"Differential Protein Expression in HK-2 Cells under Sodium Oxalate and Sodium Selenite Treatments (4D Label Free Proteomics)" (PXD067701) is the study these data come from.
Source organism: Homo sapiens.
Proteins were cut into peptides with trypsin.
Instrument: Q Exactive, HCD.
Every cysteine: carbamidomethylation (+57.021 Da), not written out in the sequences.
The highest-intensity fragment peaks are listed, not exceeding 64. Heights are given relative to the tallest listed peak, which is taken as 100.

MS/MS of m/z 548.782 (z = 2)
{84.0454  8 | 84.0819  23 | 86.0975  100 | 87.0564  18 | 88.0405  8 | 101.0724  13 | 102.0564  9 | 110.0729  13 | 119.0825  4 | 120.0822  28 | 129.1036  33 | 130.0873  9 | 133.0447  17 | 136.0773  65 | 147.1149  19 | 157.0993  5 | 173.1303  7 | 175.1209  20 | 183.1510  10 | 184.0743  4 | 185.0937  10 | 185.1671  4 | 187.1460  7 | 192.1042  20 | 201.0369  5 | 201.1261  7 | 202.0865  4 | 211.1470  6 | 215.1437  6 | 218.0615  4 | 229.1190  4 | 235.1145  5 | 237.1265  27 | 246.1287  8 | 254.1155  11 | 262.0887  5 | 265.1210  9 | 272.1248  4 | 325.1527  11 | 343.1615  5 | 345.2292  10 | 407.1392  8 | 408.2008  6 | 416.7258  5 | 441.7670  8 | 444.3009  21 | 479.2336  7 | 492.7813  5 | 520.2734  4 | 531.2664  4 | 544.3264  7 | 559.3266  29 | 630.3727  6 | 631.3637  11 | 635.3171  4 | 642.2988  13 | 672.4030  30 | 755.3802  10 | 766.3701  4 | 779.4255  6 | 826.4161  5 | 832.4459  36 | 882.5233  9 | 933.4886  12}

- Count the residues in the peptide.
  9 residues long.

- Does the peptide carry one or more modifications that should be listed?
  No modification to report.

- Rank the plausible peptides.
  1) YTCLDVGLR (very high)

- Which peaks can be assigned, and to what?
  y1: 175.1209
y3: 345.2292
y4: 444.3009
y5: 559.3266
y7: 832.4459
y7²⁺: 416.7258
y8: 933.4886
b2: 265.1210
b3-H2O: 407.1392
a2: 237.1265
VG-CO internal: 129.1036
VG internal: 157.0993
LD-CO internal: 201.1261
LD internal: 229.1190
TC internal: 262.0887
DVG internal: 272.1248
L/I immonium: 86.0975
D immonium: 88.0405
C(cam) immonium: 133.0447
Y immonium: 136.0773

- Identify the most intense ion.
  m/z 86.0975 is labelled L/I immonium, which refers to the immonium ion of leucine or isoleucine.

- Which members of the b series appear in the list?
  b2.

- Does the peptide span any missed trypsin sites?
  No site was missed.